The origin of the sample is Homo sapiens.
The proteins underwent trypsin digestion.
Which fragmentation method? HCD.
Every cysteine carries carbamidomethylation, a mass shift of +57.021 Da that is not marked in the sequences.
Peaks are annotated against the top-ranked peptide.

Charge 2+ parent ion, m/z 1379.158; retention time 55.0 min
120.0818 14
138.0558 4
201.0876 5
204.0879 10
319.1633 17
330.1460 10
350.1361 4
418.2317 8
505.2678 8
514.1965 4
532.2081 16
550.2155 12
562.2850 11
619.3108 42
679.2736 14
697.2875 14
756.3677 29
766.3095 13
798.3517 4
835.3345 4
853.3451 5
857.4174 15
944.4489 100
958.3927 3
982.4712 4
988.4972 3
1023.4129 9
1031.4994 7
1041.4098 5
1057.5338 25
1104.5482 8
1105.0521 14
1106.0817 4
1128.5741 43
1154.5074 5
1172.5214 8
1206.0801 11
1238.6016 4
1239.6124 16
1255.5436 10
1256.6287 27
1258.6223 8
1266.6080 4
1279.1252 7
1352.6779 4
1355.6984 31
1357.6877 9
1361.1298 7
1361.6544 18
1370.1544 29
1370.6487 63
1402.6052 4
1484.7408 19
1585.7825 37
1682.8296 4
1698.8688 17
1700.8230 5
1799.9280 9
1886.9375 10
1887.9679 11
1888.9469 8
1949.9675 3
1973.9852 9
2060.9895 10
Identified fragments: 120.0818: immonium F, 201.0876: b(2), 319.1633: y(3), 330.1460: b(3)-H2O, 350.1361: internal FSN(deam), 418.2317: y(4), 505.2678: y(5), 532.2081: b(5)-H2O, 550.2155: b(5), 562.2850: y(6), 619.3108: y(7), 679.2736: b(6)-H2O, 697.2875: b(6), 756.3677: y(8), 766.3095: b(7)-H2O, 853.3451: b(8)-H2O, 857.4174: y(9), 944.4489: y(10), 958.3927: b(9), 1041.4098: b(10)-H2O, 1057.5338: y(11), 1104.5482: y(22)²⁺, 1105.0521: y(22)²⁺ 13C, 1128.5741: y(12), 1154.5074: b(11)-H2O, 1172.5214: b(11), 1239.6124: y(13)-NH3, 1255.5436: b(12)-H2O, 1256.6287: y(13), 1279.1252: y(25)²⁺, 1355.6984: y(14), 1370.1544: precursor-H2O²⁺, 1370.6487: precursor-NH3²⁺, 1402.6052: b(13), 1484.7408: y(15), 1585.7825: y(16), 1698.8688: y(17), 1799.9280: y(18), 1886.9375: y(19), 1973.9852: y(20)
First choice: EAFSN(deam)FSSSTLTEVQAISTHGGSVGDK, firm
Mods: deamidation on N5
Formula: C117H181N31O46
Calculated mass: 2756.2777 Da
Matched intensity: 82%
Cleavages seen: 21 of 26
Protein match: Asialoglycoprotein receptor 2 (ASGR2, P07307)
Position in protein: 98-124
Precursor neutral mass: 2756.301 Da
Residues whose order the peaks leave open: E1-A2, F3-N5, G25-K27